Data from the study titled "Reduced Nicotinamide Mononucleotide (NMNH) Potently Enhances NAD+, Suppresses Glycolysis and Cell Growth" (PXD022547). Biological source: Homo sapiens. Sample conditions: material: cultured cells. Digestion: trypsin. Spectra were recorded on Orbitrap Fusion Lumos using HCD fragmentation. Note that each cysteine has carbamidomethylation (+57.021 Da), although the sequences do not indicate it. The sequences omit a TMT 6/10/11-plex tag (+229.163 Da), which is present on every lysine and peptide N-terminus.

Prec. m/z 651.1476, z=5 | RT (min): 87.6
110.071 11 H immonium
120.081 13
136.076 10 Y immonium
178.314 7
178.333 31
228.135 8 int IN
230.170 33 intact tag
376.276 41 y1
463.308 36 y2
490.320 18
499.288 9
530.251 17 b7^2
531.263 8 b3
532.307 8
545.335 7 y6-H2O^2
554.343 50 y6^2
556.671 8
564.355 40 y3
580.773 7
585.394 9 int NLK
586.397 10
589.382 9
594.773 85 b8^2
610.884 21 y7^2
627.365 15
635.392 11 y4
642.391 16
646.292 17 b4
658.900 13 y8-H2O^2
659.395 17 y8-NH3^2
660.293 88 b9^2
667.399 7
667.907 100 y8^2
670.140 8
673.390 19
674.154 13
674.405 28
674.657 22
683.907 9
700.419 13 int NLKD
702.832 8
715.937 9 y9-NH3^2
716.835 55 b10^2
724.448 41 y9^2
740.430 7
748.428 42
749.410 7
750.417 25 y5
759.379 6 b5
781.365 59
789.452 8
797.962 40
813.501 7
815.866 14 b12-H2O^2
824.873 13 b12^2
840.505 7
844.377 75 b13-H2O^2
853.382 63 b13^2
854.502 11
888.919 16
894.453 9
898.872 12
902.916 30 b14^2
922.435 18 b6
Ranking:
1) EGN(deam)DLYHEMIESGVINLKDATSK	0.95
Modified residues: deamidation on N3; Formula: C133[13C]12H234N31[15N]3O47S; Bonds covered: 19 of 22; From protein: ATP synthase F(1) complex subunit beta, mitochondrial (ATP5F1B, P06576); Position in protein: 242-264; Organism: Homo sapiens; Precursor neutral mass: 3250.702 Da; Residues the ladder does not order: E1-N3, E11-S12